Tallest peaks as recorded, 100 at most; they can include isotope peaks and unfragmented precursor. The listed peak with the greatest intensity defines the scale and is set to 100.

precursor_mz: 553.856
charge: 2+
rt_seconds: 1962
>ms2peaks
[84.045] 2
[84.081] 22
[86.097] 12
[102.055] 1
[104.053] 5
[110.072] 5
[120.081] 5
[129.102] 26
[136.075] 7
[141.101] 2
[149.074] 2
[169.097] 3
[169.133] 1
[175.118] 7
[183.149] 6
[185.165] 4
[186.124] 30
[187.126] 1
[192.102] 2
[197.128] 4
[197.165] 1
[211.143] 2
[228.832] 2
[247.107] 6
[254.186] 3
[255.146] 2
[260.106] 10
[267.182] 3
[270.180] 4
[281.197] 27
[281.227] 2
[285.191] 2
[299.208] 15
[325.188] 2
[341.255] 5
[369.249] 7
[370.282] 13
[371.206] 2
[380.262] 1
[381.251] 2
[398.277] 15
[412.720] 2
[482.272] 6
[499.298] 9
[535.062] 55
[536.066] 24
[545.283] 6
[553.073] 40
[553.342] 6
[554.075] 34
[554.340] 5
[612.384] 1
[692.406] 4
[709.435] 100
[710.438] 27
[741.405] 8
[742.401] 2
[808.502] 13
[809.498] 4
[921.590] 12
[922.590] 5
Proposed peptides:
- GKLVPIPINR [almost certain]
Mods: none
Elemental formula: C51H91N15O12
Monoisotopic mass: 1105.6972 Da
Intensity explained: 55%
Backbone bonds with an ion: 6 of 9
Protein match: UDP-galactopyranose mutase (CCNA_00465, A0A0H3C4Q9)
Neutral mass: 1105.697 Da
Annotated peaks: 84.081 Imm-K-NH3, 86.097 Imm-L/I, 169.097 b2-NH3, 169.133 internal VP-CO, 175.118 y1, 183.149 internal PI-CO, 186.124 b2, 187.126 b2 M+1, 197.128 internal VP, 211.143 internal PI, 281.197 b3-H2O, 299.208 b3, 325.188 internal PIN, 341.255 internal KLV, 370.282 a4, 380.262 b4-H2O, 381.251 b4-NH3, 398.277 b4, 482.272 y4-NH3, 499.298 y4, 612.384 y5, 692.406 y6-NH3, 709.435 y6, 710.438 y6 M+1, 808.502 y7, 921.590 y8, 922.590 y8 M+1

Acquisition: The biological material was derived from Caulobacter vibrioides. Sample details: strain: NA1000 derivative; material: cells; extract: anti-FLAG co-immunoprecipitation after formaldehyde crosslinking. The peptides come from proteins digested with trypsin. Fragmentation was carried out by HCD, with Q Exactive Plus as the instrument.